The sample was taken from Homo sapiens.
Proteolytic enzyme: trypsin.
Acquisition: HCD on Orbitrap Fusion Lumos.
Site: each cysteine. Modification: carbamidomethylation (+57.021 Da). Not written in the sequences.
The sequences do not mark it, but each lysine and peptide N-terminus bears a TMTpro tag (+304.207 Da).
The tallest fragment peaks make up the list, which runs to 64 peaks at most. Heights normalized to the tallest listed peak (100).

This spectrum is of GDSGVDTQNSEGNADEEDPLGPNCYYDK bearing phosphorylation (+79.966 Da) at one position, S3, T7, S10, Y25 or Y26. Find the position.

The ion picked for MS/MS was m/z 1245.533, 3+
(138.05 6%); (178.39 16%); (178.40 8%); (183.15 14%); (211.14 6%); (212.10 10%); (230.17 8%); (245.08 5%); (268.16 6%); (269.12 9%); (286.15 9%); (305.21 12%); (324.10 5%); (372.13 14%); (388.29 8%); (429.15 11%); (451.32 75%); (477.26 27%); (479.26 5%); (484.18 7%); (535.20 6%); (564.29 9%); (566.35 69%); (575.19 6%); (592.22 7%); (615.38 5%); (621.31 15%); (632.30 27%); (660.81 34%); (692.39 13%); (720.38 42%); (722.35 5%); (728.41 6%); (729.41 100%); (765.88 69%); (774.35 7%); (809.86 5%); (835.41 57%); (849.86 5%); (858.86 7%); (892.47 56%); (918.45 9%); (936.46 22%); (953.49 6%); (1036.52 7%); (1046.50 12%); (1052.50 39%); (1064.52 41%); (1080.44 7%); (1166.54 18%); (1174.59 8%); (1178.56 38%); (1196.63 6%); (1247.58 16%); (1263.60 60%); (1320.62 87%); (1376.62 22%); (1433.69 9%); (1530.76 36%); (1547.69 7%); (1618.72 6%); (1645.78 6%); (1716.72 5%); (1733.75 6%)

Fits S10, not T7: b7 at 936.46, b8 at 1064.52 and b9 at 1178.56. b5 at 720.38, b6 at 835.41 and b8 at 1064.52 will fit S10 but will not fit S3. Putting the modification on S10 matches y10²⁺ at 765.88, y7 at 1263.60 and y8 at 1320.62; putting it on Y25 does not. The site of modification is S10; the peptide is GDSGVDTQNS[Phospho]EGNADEEDPLGPNCYYDK.

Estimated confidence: high, 99%
What each peak is: y3 729.41, y8 1320.62, y1 451.32, y2 566.35, y10²⁺ 765.88, y7 1263.60, b6 835.41, y4 892.47, b5 720.38, b8 1064.52, y5 1052.50, b9 1178.56, y10 1530.76, y8²⁺ 660.81, b2 477.26, y7²⁺ 632.30, b11-H3PO4 1376.62, b7 936.46, y6 1166.54, b10-H3PO4 1247.58, b4 621.31, int PL-CO 183.15, int PNC 372.13, a5 692.39, cleaved tag 305.21, b8-H2O 1046.50, int GPNC 429.15, int PN 212.10, int GPN 269.12, b3 564.29, y9 1433.69, b7-H2O 918.45, b13-H3PO4 1547.69, a8 1036.52, b15-H3PO4 1733.75, int PL 211.14, int PNCY 535.20, b14-H3PO4 1618.72, int PLG 268.16, y11 1645.78, int PLGPN 479.26, int DE 245.08, int CY 324.10